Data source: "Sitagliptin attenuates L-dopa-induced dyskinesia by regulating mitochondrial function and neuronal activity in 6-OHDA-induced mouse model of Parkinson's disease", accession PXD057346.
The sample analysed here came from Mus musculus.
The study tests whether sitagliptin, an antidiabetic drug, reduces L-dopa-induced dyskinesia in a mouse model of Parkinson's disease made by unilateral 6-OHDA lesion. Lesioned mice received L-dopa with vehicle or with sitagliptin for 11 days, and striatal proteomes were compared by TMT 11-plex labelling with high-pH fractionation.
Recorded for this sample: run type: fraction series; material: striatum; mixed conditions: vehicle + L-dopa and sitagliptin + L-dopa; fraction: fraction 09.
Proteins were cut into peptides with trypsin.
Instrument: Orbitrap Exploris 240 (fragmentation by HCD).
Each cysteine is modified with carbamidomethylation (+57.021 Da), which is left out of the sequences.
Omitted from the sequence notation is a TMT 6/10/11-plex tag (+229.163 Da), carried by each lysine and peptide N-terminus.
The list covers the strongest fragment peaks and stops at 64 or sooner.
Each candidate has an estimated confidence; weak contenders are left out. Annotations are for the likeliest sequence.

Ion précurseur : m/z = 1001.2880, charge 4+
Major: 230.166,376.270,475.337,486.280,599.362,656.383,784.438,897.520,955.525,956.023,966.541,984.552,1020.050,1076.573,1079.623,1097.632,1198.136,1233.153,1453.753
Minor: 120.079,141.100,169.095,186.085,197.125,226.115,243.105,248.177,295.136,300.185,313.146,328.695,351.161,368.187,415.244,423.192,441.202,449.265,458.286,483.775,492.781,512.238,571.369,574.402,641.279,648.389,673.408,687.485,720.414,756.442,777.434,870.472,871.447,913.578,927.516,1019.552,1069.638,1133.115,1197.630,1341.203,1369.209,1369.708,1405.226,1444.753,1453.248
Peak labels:
int. PA-CO: 141.10
int. PA: 169.10
int. NA: 186.09
int. PAG: 226.12
intact tag: 230.17
int. NQ: 243.11
int. PAGS: 313.15
y1: 376.27
b2: 415.24
int. PAGSQ: 441.20
a3: 458.29
y2: 475.34
b3: 486.28
int. REPE: 512.24
a4: 571.37
y3: 574.40
b4: 599.36
y9++: 648.39
b5: 656.38
y4: 687.49
y11++: 720.41
a6: 756.44
y12++: 777.43
b6: 784.44
y13++: 870.47
b7: 897.52
y6: 913.58
y15++: 955.53
y15++ isotope: 956.02
b8-H2O: 966.54
b8: 984.55
y16++: 1019.55
y16++ isotope: 1020.05
a9: 1069.64
y17++: 1076.57
b9-H2O: 1079.62
b9: 1097.63
y18++: 1133.12
y19++: 1197.63
y19++ isotope: 1198.14
y20++: 1233.15
y23++: 1369.21
y23++ isotope: 1369.71
y25++: 1453.25
y25++ isotope: 1453.75
Potential peptides: {"ANAIGQISLPAGSQAEINQGLWNSGPREPEIVVK": 0.99}
Modified residues: only the fixed ones; Molecular formula: C171[13C]8H291N47[15N]2O54; Calculated mass: 4001.1740 Da; Precursor mass error: -12.8 ppm; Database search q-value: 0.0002